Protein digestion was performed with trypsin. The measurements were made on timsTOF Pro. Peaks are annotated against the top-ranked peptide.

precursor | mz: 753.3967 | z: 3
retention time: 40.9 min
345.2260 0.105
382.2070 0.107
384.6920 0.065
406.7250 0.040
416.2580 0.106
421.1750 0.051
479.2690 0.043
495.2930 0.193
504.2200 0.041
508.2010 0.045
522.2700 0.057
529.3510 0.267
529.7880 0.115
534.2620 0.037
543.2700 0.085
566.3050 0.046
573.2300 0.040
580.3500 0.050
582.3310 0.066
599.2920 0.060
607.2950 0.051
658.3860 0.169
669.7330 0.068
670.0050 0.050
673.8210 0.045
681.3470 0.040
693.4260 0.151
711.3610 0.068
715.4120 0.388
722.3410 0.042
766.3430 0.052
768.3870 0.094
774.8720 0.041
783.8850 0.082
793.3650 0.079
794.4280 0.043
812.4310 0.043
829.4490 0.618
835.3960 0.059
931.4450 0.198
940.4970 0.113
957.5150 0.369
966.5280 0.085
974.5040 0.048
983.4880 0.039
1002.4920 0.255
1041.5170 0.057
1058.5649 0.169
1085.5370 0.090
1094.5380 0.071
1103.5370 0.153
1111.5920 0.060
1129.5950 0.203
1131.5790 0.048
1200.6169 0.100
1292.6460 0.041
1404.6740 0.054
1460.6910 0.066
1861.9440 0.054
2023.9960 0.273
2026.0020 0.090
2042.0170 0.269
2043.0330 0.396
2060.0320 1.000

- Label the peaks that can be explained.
  345.2260 (y3 +LGR), 416.2580 (y4 +A), 529.3510 (y5 +L), 658.3860 (y6 +E), 715.4120 (y7 +G), 829.4490 (y8 +N), 957.5150 (y9 +Q), 1058.5649 (y10 +T), 529.7880 (y10^2+), 1292.6460 (y12 +YA), 2060.0320 (y20), 580.3500 (b6), 693.4260 (b7 +L), 966.5280 (b10 +SEG), 1129.5950 (b11 +Y), 1200.6169 (b12 +A), 812.4310 (y8-NH3), 940.4970 (y9-NH3), 1041.5170 (y10-NH3), 1460.6910 (y14-H2O), 774.8720 (y15-NH3^2+), 2042.0170 (y20-H2O), 2043.0330 (y20-NH3), 1111.5920 (b11-H2O), 382.2070 (int. VPGQ), 421.1750 (int. EGYA), 495.2930 (int. PGQVL)

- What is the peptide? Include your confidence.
  VVPGQVLSEGYATQNGELALGR, probability 99%

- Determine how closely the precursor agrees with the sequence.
  Theoretical m/z 753.3974; mass error -0.9 ppm.

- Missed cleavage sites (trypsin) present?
  No site was missed.

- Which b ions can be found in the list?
  b6, b7, b10, b11 and b12.

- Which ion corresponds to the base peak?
  m/z 2060.0320 represents y20, namely the last 20 residues (PGQVLSEGYATQNGELALGR), charge 1+.